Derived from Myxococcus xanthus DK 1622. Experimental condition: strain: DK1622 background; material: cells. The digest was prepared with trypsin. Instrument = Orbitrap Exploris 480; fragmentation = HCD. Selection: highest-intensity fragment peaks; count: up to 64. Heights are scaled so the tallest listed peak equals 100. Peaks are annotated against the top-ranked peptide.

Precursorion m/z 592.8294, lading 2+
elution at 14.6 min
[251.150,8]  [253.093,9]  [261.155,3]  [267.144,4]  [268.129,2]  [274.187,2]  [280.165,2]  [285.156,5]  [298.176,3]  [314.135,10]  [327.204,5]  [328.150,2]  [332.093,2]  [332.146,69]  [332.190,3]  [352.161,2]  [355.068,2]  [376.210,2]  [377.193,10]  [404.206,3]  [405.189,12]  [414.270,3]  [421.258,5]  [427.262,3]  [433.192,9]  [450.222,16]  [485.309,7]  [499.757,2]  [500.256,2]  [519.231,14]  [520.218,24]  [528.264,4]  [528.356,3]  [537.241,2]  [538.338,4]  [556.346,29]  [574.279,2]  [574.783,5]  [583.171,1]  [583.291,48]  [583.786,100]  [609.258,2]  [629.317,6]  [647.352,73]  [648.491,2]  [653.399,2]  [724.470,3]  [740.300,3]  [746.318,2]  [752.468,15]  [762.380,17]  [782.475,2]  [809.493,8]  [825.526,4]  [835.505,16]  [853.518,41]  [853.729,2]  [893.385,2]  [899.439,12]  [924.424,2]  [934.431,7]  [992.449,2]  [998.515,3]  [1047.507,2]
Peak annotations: 332.146 y(3) +PES; 433.192 y(4) +T; 629.317 y(6) +PV; 414.270 b(4); 485.309 b(5) +A; 556.346 b(6) +A; 653.399 b(7) +P; 327.204 b(7)(2+); 752.468 b(8) +V; 853.518 b(9) +T; 427.262 b(9)(2+); 314.135 y(3)-H2O; 298.176 b(3)-NH3; 538.338 b(6)-H2O; 835.505 b(9)-H2O; 724.470 a(8); 825.526 a(9); 328.150 TPE internal
Candidates, best first:
1. AK[+14.0157]TVAAPVTPES [85%]
Modified residues: methylation on K2
Calculated monoisotopic mass: 1183.6449 Da
Bond coverage: 6 of 11
Protein: Uncharacterized protein (MXAN_6302, Q1CYU6)
Protein positions: 120-131
Protein's organism: Myxococcus xanthus
Precursor neutral mass: 1183.644 Da